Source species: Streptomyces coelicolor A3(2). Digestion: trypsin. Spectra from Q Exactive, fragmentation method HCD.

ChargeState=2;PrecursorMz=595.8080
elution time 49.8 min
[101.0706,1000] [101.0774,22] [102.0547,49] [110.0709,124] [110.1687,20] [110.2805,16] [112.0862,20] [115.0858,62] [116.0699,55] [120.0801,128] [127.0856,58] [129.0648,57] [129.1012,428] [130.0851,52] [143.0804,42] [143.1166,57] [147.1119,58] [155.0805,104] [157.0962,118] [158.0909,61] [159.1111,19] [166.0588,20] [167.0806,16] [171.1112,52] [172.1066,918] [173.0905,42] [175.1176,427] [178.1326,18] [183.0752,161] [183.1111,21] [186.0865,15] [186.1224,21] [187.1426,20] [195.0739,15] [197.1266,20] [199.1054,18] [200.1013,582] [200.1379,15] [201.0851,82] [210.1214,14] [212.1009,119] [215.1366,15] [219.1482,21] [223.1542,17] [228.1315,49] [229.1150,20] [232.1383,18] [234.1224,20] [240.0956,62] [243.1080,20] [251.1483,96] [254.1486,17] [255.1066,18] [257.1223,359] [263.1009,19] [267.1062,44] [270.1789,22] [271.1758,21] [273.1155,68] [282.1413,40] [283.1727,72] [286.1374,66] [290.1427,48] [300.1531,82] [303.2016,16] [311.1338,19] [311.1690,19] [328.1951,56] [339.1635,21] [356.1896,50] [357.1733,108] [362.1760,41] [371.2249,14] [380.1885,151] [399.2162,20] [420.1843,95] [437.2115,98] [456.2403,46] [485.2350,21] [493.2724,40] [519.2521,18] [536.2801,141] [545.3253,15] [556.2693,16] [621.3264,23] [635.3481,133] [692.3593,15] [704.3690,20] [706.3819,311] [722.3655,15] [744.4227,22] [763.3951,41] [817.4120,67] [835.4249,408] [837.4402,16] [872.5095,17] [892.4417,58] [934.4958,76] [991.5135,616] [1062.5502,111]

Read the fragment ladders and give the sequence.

The 2+ precursor at m/z 595.8080 corresponds to a neutral mass of 1189.601 Da.

y ions: C-terminus first, starting mass water plus a proton (19.018):
y1 175.1176: +156.0998 = R
y2 290.1427: +115.0251 = D
y3 437.2115: +147.0688 = F
y4 536.2801: +99.0686 = V
y5 635.3481: +99.0680 = V
y6 706.3819: +71.0338 = A
y7 835.4249: +129.0430 = E
y8 934.4958: +99.0709 = V
y9 991.5135: +57.0177 = G
y10 1062.5502: +71.0367 = A
Intact peptide (MH+) less the final y ion: 128.06 = A with the terminal +57.02

Start at 1.007 (a proton) and follow the b series from the N-terminus:
b1 129.0648: +128.0575 = A with the terminal +57.02
b2 200.1013: +71.0365 = A
b3 257.1223: +57.0210 = G
b4 356.1896: +99.0673 = V
b5 485.2350: +129.0454 = E
b6 556.2693: +71.0343 = A

[Carbamidomethyl]-AAGVEAVVFDR matches; calculated mass 1189.609 Da.

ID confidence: probable, 85%
Assigned peaks: 101.0706 is a1, 172.1066 is a2, 991.5135 is y9, 200.1013 is b2, 129.1012 is int GV-CO, 175.1176 is y1, 835.4249 is y7, 257.1223 is b3, 706.3819 is y6, 183.0752 is int EA-H2O, 536.2801 is y4, 635.3481 is y5, 120.0801 is immonium F, 157.0962 is int GV, 1062.5502 is y10, 357.1733 is int AGVE, 437.2115 is y3, 420.1843 is y3-NH3, 300.1531 is int VEA, 201.0851 is int EA, 934.4958 is y8, 273.1155 is y2-NH3, 817.4120 is y7-H2O, 286.1374 is int GVE, 158.0909 is y1-NH3, 129.0648 is b1, 143.1166 is int AV-CO, 328.1951 is a4, 171.1112 is int AV, 356.1896 is b4, 228.1315 is int AGV, 102.0547 is immonium E, 290.1427 is y2, 173.0905 is int EA-CO, 282.1413 is int VEA-H2O, 270.1789 is int AVV, 485.2350 is b5, 112.0862 is immonium R-NH3, 229.1150 is int VE, 263.1009 is int FD, 519.2521 is y4-NH3, 556.2693 is b6